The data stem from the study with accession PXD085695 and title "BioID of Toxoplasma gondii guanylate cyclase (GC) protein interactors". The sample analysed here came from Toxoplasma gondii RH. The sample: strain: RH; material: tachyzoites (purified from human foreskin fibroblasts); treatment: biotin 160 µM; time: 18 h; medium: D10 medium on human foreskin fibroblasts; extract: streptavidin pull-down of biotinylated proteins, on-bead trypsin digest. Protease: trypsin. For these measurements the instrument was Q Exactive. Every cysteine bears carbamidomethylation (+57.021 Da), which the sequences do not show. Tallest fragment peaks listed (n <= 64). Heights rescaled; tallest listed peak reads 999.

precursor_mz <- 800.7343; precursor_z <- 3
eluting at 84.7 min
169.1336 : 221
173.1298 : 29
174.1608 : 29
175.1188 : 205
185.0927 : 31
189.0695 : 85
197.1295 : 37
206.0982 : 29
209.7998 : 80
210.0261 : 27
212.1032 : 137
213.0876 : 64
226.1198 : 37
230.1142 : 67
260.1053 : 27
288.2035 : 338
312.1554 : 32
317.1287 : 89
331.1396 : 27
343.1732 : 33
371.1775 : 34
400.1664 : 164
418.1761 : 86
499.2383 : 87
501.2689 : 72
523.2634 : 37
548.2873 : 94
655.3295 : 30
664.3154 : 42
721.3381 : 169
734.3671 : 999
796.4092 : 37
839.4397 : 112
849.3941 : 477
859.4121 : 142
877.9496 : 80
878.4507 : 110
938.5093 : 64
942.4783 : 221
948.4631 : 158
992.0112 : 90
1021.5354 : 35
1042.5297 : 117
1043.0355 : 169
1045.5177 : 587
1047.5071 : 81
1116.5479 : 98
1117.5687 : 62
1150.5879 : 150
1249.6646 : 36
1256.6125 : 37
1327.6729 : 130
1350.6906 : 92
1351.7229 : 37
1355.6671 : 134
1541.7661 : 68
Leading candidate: GMQTVEGRPGASLAPVN(deam)WMEIR, probability 0.99
Monoisotopic mass: 2399.1726 Da
Bond coverage: 14 of 21
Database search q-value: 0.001
Source protein: pyruvate carboxylase (BN1205_032410, V4YQK1)
Position in protein: 1184-1205
Observed mass: 2399.181 Da
Residues the ladder does not order: G1-M2, G7-R8, P9-L13, M19-E20
Peaks accounted for: 169.1336 int. PV-CO, 175.1188 y1, 189.0695 b2, 197.1295 int. PV, 212.1032 int. QT-H2O, 226.1198 int. PGA, 230.1142 int. QT, 260.1053 int. MQ, 288.2035 y2, 312.1554 int. PVN(deam), 317.1287 b3, 343.1732 int. EGR, 400.1664 b4-H2O, 418.1761 b4, 499.2383 b5-H2O, 523.2634 y8++, 548.2873 y4, 734.3671 y5, 849.3941 y6, 859.4121 b8, 877.9496 y16++, 878.4507 y16++ 13C, 942.4783 y17++, 948.4631 y7, 992.0112 y18++, 1042.5297 y19++, 1043.0355 y19++ 13C, 1045.5177 y8, 1116.5479 y9, 1327.6729 a14, 1355.6671 b14